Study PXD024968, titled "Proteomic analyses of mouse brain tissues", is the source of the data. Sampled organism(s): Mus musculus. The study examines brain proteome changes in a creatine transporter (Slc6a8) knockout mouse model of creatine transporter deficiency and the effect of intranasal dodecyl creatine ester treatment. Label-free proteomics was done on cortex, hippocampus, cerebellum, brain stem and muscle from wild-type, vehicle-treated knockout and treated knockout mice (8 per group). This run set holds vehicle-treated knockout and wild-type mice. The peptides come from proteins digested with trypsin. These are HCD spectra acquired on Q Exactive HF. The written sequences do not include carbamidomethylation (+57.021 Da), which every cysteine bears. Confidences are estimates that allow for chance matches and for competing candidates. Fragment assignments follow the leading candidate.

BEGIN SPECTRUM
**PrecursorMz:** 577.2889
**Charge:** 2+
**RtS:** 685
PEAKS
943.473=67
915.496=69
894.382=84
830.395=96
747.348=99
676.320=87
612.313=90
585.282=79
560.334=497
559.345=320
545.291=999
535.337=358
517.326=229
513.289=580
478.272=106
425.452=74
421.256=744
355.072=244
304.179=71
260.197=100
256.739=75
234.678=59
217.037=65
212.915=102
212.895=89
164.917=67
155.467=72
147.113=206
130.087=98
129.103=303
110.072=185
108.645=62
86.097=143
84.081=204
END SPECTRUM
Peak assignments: 84.08 = immonium K-NH3, 86.10 = immonium L/I, 129.10 = y1-H2O, 130.09 = y1-NH3, 147.11 = y1, 260.20 = y2, 478.27 = y4, 545.29 = precursor-CH4SO^2+, 612.31 = b6-CH4SO, 747.35 = b7, 894.38 = b8, 943.47 = b9-CH4SO
Likeliest peptide: VRM(+15.99)SADAM(+15.99)LK
Posterior probability: 90%
Modified residues: oxidation on M3 and oxidation on M8
Chemical formula: C46H84N14O16S2
Backbone bonds with an ion: 4 of 9
Organism: Mus musculus